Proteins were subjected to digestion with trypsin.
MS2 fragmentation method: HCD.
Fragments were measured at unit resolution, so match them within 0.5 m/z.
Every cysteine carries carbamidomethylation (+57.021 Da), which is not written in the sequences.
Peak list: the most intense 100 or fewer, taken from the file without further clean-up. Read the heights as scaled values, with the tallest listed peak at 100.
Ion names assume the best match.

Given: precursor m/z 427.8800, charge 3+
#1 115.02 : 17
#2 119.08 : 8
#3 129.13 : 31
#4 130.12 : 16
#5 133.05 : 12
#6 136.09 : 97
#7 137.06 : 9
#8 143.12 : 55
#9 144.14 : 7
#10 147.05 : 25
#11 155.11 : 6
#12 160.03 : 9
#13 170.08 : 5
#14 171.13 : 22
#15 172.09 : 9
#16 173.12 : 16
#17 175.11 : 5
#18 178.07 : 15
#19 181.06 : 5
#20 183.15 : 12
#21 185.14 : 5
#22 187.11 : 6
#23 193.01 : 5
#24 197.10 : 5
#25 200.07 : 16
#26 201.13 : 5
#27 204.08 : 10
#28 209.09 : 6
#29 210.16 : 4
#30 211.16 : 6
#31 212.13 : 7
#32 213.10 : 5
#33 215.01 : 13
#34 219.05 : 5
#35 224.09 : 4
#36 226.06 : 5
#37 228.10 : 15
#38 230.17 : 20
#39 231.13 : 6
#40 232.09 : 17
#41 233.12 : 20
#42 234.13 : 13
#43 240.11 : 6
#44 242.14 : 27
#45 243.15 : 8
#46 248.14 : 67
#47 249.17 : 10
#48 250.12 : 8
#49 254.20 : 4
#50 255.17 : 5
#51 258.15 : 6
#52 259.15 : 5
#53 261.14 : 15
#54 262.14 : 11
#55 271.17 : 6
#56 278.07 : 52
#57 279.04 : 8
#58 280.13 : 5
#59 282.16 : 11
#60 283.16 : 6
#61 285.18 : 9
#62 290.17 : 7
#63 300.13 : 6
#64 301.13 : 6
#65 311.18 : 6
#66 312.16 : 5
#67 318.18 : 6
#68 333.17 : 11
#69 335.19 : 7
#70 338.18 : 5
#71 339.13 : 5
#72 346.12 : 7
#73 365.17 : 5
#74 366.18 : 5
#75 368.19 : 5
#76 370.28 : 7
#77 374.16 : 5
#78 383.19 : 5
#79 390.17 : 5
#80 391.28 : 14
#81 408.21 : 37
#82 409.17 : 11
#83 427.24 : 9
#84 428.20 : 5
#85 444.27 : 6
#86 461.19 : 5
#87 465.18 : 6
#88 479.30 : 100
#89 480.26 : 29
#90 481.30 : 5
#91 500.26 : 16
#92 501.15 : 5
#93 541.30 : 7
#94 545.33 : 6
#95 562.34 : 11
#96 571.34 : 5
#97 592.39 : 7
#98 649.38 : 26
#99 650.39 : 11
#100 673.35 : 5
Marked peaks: y1 (147.05) | y2 (248.14) | y3 (408.21) | y4 (479.30) | y5 (592.39) | y6 (649.38) | b2 (278.07) | b3 (391.28) | b5 (562.34) | y1-H2O (129.13) | y2-H2O (230.17) | b2-NH3 (261.14) | Imm-Y (136.09) | y3 isotope (409.17) | y4 isotope (480.26) | y6 isotope (650.39)
Peptide call: YNLNGAGIACTK (prob. 99%)
Elemental formula: C54H88N16O18S; Precursor mass error: -0.1 ppm; Cleavages seen: 9 of 11; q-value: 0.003; Stretches of unproven order: Y1-N2, N4-G5